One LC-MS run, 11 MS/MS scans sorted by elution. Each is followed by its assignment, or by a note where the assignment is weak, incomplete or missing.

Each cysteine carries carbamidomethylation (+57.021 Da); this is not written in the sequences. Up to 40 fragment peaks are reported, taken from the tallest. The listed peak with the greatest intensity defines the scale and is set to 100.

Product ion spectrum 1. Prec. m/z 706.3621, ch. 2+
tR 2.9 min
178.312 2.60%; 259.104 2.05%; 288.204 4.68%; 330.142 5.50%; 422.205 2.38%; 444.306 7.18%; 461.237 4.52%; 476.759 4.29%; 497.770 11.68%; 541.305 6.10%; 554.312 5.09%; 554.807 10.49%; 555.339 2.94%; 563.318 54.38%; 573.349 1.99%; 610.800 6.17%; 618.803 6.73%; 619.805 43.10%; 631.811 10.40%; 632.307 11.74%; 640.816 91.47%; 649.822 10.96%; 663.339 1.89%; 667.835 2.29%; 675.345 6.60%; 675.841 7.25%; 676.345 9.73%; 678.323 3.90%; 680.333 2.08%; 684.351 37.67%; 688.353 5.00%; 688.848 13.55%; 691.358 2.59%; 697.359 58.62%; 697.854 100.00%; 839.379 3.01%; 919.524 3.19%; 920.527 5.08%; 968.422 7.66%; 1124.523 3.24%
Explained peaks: 288.204 (y2 +RL); 444.306 (y3 +R); 573.349 (y4 +E); 563.318 (y9++); 839.379 (b8); 968.422 (b9 +E); 1124.523 (b10 +R); 640.816 (b11++ +R); 555.339 (y4-H2O); 554.312 (y9-H2O++); 554.807 (y9-NH3++); 631.811 (b11-H2O++); 632.307 (b11-NH3++); 259.104 (a3); 697.359 (parent-H2O++); 697.854 (parent-NH3++)
Top candidate: GNDHSATRERRL [very likely, 90%]
Calculated mass: 1410.7076 Da
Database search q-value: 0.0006

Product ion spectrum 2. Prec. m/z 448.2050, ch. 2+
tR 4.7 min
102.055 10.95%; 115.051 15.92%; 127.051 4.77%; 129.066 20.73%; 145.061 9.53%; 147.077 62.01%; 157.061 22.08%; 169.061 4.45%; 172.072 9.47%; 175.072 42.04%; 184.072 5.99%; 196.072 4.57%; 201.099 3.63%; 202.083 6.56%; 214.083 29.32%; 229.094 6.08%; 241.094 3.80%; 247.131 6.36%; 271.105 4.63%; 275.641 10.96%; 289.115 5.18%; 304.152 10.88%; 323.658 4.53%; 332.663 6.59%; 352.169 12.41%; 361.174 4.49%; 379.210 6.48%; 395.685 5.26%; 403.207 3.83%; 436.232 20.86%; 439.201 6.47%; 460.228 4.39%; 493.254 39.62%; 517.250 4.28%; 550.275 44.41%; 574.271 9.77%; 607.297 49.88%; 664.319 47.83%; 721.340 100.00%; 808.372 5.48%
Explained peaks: 379.210 (y3 +GRF); 436.232 (y4 +G); 493.254 (y5 +G); 247.131 (y5++); 550.275 (y6 +G); 275.641 (y6++); 607.297 (y7 +G); 304.152 (y7++); 664.319 (y8 +G); 332.663 (y8++); 721.340 (y9 +G); 361.174 (y9++); 808.372 (y10 +S); 175.072 (b2 +SS); 289.115 (b4 +GG); 395.685 (y10-H2O++); 157.061 (b2-H2O); 214.083 (b3-H2O); 271.105 (b4-H2O); 147.077 (a2); 439.201 (parent-H2O++); 115.051 (int(GG)); 127.051 (int(SG-H2O)); 145.061 (int(SG)); 172.072 (int(GGG)); 184.072 (int(SGG-H2O)); 202.083 (int(SGG)); 229.094 (int(GGGG))
Top candidate: SSGGGGGGGRF [near certain, 99%]
Calculated mass: 894.3944 Da
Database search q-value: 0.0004

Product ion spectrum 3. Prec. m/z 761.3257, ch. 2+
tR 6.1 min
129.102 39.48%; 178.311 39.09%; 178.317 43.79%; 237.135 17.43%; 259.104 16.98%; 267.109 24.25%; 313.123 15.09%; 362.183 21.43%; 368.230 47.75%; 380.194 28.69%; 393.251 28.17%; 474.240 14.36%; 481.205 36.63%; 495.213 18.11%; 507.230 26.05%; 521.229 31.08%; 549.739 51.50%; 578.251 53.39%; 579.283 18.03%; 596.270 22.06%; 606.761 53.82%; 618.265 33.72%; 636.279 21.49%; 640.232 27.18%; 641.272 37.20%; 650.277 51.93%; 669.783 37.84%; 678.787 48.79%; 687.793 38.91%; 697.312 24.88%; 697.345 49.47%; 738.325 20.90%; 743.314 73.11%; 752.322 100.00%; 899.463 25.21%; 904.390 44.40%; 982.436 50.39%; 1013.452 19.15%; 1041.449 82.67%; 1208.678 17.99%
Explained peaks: 481.205 (y6); 618.265 (y7 +H); 259.104 (b4); 904.390 (b12); 1041.449 (b13 +H); 521.229 (b13++); 549.739 (b14++ +G); 578.251 (b15++ +G); 606.761 (b16++ +G); 650.277 (b17++ +S); 678.787 (b18++ +G); 743.314 (b10-NH3); 641.272 (b17-H2O++); 669.783 (b18-H2O++); 1013.452 (a13); 752.322 (parent-H2O++)
Top candidate: GGSGSRGGSGGSHGGGSGF [very likely, 90%]
Calculated mass: 1520.6352 Da
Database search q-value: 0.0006

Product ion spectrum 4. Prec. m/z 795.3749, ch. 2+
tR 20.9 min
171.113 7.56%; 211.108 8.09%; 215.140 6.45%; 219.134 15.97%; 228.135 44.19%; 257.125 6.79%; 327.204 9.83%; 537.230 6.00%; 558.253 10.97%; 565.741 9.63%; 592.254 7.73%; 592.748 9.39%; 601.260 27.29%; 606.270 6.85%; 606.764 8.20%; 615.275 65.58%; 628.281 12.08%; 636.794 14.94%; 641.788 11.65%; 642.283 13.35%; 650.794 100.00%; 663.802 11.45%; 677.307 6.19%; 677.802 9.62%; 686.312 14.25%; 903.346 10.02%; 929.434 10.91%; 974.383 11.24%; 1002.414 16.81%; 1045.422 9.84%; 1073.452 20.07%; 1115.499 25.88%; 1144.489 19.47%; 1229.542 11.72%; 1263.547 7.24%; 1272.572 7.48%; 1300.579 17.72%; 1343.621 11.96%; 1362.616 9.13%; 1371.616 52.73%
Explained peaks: 219.134 (y2 +VT); 1263.547 (y12); 1362.616 (y13 +V); 228.135 (b2 +VQ); 327.204 (b3 +V); 929.434 (b8); 1115.499 (b10 +GE); 558.253 (b10++); 1229.542 (b11 +N); 615.275 (b11++); 1300.579 (b12 +A); 650.794 (b12++); 1371.616 (b13 +A); 686.312 (b13++); 211.108 (b2-NH3); 606.270 (b11-H2O++); 606.764 (b11-NH3++); 641.788 (b12-H2O++); 642.283 (b12-NH3++); 677.307 (b13-H2O++); 677.802 (b13-NH3++); 1343.621 (a13); 171.113 (int(AV)); 257.125 (int(NAA))
Top candidate: VQVSDRDEGENAAVT [near certain, 99%]
Calculated mass: 1588.7329 Da
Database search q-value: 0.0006

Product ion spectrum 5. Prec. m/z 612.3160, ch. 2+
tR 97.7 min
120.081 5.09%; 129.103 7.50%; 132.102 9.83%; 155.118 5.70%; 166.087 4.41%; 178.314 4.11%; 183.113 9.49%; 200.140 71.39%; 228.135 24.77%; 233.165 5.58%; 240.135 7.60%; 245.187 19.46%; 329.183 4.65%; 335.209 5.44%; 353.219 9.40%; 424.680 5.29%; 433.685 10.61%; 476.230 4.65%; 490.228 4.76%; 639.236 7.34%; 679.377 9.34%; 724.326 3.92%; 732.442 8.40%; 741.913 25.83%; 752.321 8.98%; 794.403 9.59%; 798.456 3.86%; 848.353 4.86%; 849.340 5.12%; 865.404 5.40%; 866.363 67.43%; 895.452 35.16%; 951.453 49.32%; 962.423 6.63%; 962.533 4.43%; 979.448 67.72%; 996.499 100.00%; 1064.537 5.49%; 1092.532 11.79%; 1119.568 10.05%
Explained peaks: 132.102 (y1 +L); 245.187 (y2 +L); 794.403 (y7); 895.452 (y8 +T); 996.499 (y9 +T); 228.135 (b2 +NL); 329.183 (b3 +T); 752.321 (b7); 866.363 (b8 +N); 979.448 (b9 +I); 1092.532 (b10 +L); 848.353 (b8-H2O); 849.340 (b8-NH3); 962.423 (b9-NH3); 200.140 (a2); 724.326 (a7); 951.453 (a9); 1064.537 (a10)
Top candidate: NLTTDNANILL plus a sodium ion in place of a proton (+21.982 Da), site not determined [very likely, 90%]

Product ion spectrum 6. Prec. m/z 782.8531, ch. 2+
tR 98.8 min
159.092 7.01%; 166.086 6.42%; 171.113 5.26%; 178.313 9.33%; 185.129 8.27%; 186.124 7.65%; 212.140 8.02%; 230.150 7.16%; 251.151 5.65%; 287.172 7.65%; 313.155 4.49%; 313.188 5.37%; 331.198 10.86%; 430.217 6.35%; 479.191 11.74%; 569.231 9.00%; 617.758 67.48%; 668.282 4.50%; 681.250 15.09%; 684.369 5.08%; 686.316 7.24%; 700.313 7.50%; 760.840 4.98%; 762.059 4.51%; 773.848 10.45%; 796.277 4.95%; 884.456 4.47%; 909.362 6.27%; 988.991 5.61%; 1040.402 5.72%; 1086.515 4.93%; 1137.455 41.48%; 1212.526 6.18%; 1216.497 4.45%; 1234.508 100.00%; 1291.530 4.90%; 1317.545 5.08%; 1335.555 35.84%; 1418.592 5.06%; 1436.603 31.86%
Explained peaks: nothing assigned
Top candidate: no reliable match

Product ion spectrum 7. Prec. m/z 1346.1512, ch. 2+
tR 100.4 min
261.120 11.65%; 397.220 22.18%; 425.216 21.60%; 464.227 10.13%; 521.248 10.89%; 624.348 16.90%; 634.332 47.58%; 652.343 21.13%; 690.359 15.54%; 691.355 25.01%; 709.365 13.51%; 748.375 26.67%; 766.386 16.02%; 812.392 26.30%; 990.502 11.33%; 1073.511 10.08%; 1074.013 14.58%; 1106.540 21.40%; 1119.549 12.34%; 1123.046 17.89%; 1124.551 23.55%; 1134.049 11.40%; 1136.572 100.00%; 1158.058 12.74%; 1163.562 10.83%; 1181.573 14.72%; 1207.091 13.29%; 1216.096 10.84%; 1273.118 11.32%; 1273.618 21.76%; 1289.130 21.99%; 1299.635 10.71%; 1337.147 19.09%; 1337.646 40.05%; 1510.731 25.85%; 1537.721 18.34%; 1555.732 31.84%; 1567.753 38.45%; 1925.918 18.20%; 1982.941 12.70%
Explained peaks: 261.120 (y2 +NQ); 812.392 (y7); 1136.572 (y11); 1299.635 (y12 +Y); 1510.731 (y15 +PGG); 1567.753 (y16 +G); 1925.918 (y20); 1982.941 (y21 +G); 1134.049 (y25++); 1289.130 (y29++); 425.216 (b6); 652.343 (b9 +GGL); 709.365 (b10 +G); 766.386 (b11 +G); 1124.551 (b15); 1181.573 (b16 +G); 1555.732 (b20); 1073.511 (b26++); 1123.046 (b27++ +V); 1216.096 (b29++ +SV); 1273.118 (b30++ +N); 1119.549 (y11-NH3); 464.227 (b7-H2O); 521.248 (b8-H2O); 634.332 (b9-H2O); 691.355 (b10-H2O); 748.375 (b11-H2O); 1106.540 (b15-H2O); 1163.562 (b16-H2O); 1537.721 (b20-H2O); 1207.091 (b29-H2O++); 397.220 (a6); 624.348 (a9); 1337.147 (parent-H2O++); 1337.646 (parent-NH3++); 1074.013 (b26++ isotope); 1273.618 (b30++ isotope)
Top candidate: GGPGGVGGLGGPGGFGPGGYPGGIHEVSVNQ [very likely, 90%]
Calculated mass: 2690.2837 Da
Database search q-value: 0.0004

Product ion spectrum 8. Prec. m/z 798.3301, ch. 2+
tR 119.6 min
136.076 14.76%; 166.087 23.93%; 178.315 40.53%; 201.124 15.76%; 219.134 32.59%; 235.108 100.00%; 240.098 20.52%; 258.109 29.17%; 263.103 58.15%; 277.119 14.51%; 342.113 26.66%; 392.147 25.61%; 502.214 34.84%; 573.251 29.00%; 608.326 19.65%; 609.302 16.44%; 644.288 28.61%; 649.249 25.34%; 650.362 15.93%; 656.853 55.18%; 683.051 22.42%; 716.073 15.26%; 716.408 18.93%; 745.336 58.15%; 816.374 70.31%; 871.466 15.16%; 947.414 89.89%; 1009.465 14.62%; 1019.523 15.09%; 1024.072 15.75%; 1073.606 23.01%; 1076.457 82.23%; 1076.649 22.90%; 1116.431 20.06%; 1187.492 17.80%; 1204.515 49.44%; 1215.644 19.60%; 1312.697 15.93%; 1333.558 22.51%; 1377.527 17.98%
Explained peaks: nothing assigned
Top candidate: none found

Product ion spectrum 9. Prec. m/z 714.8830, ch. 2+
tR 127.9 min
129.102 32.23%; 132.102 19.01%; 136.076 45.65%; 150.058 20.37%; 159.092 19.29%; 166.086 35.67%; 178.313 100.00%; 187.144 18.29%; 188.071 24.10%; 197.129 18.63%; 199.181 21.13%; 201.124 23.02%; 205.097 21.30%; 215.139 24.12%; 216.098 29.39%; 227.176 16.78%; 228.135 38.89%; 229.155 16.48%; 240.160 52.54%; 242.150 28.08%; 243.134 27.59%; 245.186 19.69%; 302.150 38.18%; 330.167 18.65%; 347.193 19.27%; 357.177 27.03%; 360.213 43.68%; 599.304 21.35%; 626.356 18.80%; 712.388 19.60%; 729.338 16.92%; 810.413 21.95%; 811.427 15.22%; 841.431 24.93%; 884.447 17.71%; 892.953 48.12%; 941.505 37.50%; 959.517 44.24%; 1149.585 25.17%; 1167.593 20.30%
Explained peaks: 132.102 (y1 +L); 347.193 (y3 +SQ); 228.135 (b2 +VQ); 357.177 (b3 +E); 599.304 (b5 +LE); 712.388 (b6 +I); 841.431 (b7 +E); 242.150 (y2-H2O); 243.134 (y2-NH3); 330.167 (y3-NH3)
Top candidate: VQELEIELQSQL [near certain, 99%]
Calculated mass: 1427.7508 Da
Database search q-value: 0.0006

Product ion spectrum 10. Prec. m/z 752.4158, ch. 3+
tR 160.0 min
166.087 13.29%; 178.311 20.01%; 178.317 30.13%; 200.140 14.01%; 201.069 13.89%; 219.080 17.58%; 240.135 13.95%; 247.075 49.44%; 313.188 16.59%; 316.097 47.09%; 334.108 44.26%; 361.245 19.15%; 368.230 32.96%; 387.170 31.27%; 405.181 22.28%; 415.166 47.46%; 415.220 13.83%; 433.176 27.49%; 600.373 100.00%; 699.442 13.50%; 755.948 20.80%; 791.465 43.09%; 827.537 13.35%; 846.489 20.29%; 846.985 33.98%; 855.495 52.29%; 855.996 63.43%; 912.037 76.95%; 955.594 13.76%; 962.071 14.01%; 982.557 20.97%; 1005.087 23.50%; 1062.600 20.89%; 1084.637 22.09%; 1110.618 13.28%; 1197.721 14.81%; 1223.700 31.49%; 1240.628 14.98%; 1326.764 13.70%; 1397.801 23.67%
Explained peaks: 1397.801 (y11); 755.948 (y12++ +L); 855.996 (y14++ +AE); 415.220 (b4); 846.985 (y14-H2O++)
Top candidate: AIETEAELQRVQKVRELEL at M+1 [toss-up, 50%]; or none of these [toss-up, 50%]

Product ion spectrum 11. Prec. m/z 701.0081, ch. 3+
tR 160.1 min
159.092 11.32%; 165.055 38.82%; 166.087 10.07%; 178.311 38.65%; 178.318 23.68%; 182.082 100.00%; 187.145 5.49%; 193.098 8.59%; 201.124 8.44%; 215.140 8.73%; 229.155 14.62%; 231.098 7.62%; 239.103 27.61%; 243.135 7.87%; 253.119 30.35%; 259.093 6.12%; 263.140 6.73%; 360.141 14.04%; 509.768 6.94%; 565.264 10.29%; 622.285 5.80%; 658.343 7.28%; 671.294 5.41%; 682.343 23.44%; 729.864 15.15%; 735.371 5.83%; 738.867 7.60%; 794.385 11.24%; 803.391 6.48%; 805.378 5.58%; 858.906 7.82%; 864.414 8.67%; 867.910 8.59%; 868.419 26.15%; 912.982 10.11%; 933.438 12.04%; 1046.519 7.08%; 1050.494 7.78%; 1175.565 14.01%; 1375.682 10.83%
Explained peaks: 182.082 (y1 +Y); 253.119 (y2 +A); 658.343 (b6); 805.378 (b7 +M[+15.9949]); 933.438 (b8 +Q); 1046.519 (b9 +I); 1175.565 (b10 +E); 1375.682 (b12 +SL); 738.867 (b13++ +T); 803.391 (b14++ +E); 867.910 (b15++ +E); 729.864 (b13-H2O++); 794.385 (b14-H2O++); 858.906 (b15-H2O++); 187.145 (int(LT-CO)); 201.124 (int(SL)); 215.140 (int(LT)); 231.098 (int(TE)); 243.135 (int(LE)); 259.093 (int(EE)); 360.141 (int(TEE)); 868.419 (b15++ isotope)
Top candidate: TKADLEM[+15.9949]QIESLTEELAY at M+1 [near certain, 99%]
Calculated mass: 2098.9980 Da
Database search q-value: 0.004

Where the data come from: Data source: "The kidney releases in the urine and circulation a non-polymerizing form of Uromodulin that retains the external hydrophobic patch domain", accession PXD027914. The sample was sourced from Homo sapiens. Sample conditions: method: Orbitrap Fusion Lumos, chymotrypsin digest, EThcD. For digestion, chymotrypsin was used. Fragmentation used: HCD.